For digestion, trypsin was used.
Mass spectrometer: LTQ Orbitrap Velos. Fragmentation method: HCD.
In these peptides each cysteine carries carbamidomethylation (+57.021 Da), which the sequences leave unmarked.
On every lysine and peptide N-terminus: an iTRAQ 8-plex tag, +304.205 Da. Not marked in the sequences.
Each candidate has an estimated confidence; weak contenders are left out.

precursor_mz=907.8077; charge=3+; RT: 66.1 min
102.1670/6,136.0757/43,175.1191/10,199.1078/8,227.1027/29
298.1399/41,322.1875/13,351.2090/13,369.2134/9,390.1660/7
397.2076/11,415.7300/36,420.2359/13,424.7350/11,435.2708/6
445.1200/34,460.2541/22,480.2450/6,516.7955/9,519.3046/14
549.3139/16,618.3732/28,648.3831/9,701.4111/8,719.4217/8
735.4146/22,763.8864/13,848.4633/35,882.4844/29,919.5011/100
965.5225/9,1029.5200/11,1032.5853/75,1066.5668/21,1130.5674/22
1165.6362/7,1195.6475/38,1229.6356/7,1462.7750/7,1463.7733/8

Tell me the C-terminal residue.
Arginine [R].

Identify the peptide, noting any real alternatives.
DVVTEAIYPEAVTM[Oxidation]FSVNLFR
Reliability: 99%

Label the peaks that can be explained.
136.08 [imm. Y] | 175.12 [y1] | 199.11 [internal PE-CO] | 227.10 [internal PE] | 298.14 [internal PEA] | 322.19 [y2] | 390.17 [internal YPE] | 397.21 [internal PEAV] | 420.24 [b1] | 435.27 [y3] | 519.30 [b2] | 549.31 [y4] | 618.37 [b3] | 648.38 [y5] | 701.41 [b4-H2O] | 719.42 [b4] | 735.41 [y6] | 763.89 [y13++] | 848.46 [b5] | 882.48 [y7] | 919.50 [b6] | 965.52 [y8-CH4SO] | 1029.52 [y8] | 1032.59 [b7] | 1066.57 [y9-CH4SO] | 1130.57 [y9] | 1165.64 [y10-CH4SO] | 1195.65 [b8] | 1229.64 [y10] | 1462.78 [y13-CH4SO] | 1463.77 [y13-CH4SO 13C]

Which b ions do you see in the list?
b1, b2, b3, b4, b5, b6, b7 and b8.

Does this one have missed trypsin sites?
There are none.

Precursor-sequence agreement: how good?
The m/z should be 907.8085 in theory, so the error is -0.9 ppm.